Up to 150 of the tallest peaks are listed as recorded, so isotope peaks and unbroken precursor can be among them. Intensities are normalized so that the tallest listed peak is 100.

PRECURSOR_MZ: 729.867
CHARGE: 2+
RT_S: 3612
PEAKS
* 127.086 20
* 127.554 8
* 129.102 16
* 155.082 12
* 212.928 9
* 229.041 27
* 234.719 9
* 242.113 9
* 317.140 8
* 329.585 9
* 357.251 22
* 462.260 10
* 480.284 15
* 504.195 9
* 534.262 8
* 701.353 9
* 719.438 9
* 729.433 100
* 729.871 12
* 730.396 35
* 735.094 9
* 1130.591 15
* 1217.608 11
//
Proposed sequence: GPSSGSC(+57.02)IDQLPIK
Posterior probability: 90%
Modifications: carbamidomethylation on C7; Share of listed intensity explained: 33%; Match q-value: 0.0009; From protein: Synaptotagmin-11 (SYT11, Q9BT88); Taxon: Homo sapiens; Neutral mass: 1457.719 Da; Residues whose order the peaks leave open: G5-L11, P12-K14
Matched peaks: 357.251 = y3 | 1130.591 = y10 | 1217.608 = y11 | 701.353 = y13²⁺ | 155.082 = b2 | 242.113 = b3 | 129.102 = y1-H2O | 127.086 = a2 | 729.871 = prec²⁺

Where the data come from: Derived from Homo sapiens. The proteins had been digested by trypsin. Which instrument and fragmentation? Orbitrap Eclipse and HCD.